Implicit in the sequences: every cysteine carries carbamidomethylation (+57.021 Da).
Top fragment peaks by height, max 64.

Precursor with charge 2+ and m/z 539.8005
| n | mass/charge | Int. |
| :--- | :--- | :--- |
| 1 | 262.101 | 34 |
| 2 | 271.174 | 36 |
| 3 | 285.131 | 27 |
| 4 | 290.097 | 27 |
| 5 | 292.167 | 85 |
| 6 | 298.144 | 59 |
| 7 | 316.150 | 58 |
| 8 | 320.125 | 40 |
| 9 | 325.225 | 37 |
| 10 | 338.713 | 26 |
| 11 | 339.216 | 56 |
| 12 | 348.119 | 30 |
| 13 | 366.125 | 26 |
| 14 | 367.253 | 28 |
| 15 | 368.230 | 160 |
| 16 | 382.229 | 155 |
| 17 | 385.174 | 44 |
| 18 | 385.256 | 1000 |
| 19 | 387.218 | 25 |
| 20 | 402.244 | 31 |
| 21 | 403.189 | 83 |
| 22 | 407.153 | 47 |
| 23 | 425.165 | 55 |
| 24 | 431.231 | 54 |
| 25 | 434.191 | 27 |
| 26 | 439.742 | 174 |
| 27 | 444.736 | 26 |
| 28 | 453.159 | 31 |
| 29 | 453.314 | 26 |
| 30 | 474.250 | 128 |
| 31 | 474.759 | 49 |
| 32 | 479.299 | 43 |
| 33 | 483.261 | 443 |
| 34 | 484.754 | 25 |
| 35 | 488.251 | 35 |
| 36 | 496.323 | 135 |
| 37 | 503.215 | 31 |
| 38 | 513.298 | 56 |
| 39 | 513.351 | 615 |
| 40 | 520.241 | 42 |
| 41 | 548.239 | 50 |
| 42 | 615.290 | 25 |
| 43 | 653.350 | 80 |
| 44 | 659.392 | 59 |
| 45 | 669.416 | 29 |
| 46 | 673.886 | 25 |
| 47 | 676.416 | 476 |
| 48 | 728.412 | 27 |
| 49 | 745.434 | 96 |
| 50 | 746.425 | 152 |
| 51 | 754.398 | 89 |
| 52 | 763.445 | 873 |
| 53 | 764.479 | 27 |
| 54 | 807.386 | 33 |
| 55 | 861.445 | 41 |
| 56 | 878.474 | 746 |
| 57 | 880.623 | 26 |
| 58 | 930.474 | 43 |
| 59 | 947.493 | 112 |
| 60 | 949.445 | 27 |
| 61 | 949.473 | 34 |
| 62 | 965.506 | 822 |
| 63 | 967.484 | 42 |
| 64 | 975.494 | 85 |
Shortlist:
- LSDSYKPLR 0.99
PTMs: none
Elemental formula: C48H79N13O15
Error: +4.2 ppm
Matched intensity: 83%
Bonds covered: 6 of 8
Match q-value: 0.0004
Assigned peaks: 385.256 y3; 513.351 y4; 676.416 y5; 338.713 y5²⁺; 763.445 y6; 382.229 y6²⁺; 878.474 y7; 439.742 y7²⁺; 965.506 y8; 483.261 y8²⁺; 316.150 b3; 403.189 b4; 271.174 y2-NH3; 368.230 y3-NH3; 496.323 y4-NH3; 659.392 y5-NH3; 745.434 y6-H2O; 746.425 y6-NH3; 861.445 y7-NH3; 431.231 y7-NH3²⁺; 947.493 y8-H2O; 474.250 y8-H2O²⁺; 298.144 b3-H2O; 385.174 b4-H2O; 548.239 b5-H2O; 290.097 int SDS; 292.167 int YK

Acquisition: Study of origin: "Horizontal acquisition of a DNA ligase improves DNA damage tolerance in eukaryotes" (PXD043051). Derived from Adineta vaga. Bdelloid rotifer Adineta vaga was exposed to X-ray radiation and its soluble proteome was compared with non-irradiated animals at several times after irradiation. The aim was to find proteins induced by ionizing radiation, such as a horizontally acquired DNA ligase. Sample conditions: material: whole animal soluble protein extract. The proteins were cleaved with trypsin. Data acquired on timsTOF Pro.